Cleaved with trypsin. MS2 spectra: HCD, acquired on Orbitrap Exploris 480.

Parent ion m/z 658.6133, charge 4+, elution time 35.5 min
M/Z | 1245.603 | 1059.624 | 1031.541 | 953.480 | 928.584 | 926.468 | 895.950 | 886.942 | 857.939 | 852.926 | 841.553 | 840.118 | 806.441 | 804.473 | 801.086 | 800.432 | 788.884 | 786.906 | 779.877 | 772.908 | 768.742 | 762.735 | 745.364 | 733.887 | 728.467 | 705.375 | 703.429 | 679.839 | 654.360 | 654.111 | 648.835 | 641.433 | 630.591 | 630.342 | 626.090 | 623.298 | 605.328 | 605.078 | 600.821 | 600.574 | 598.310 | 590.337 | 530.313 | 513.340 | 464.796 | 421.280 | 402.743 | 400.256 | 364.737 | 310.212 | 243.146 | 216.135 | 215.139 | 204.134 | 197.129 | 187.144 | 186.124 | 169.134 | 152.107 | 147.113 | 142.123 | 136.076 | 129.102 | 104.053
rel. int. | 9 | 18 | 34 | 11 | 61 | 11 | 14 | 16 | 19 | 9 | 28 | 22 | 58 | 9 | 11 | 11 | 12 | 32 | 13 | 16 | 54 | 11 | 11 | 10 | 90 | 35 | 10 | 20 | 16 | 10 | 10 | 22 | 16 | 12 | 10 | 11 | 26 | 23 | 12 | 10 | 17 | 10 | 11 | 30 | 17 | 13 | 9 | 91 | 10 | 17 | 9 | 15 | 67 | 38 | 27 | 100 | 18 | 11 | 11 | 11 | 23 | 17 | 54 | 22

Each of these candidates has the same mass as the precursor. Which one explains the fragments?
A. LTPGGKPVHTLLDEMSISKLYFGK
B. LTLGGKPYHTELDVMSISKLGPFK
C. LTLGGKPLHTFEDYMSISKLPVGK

The peptide is LTLGGKPLHTFEDYMSISKLPVGK (C).

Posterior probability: 99%
Peak annotations: 104.053 -> M immonium; 129.102 -> y1-H2O; 136.076 -> Y immonium; 147.113 -> y1; 152.107 -> y3++; 186.124 -> y2-H2O; 187.144 -> a2; 197.129 -> b2-H2O; 204.134 -> y2; 215.139 -> b2; 216.135 -> int SK; 243.146 -> int GGK; 310.212 -> b3-H2O; 364.737 -> y7++; 400.256 -> y4; 421.280 -> y8++; 464.796 -> y9++; 513.340 -> y5; 530.313 -> y10++; 605.078 -> y22++++; 605.328 -> y22++++ 13C; 630.342 -> y23++++; 630.591 -> y23++++ 13C; 641.433 -> y6; 654.111 -> prec-H2O++++; 654.360 -> prec-NH3++++; 705.375 -> b13++; 728.467 -> y7; 733.887 -> y13++; 768.742 -> y21+++; 786.906 -> b14++; 806.441 -> y22+++; 840.118 -> y23+++; 841.553 -> y8; 857.939 -> y15++; 886.942 -> b16-H2O++; 895.950 -> b16++; 926.468 -> y16++; 928.584 -> y9; 1031.541 -> y18++; 1059.624 -> y10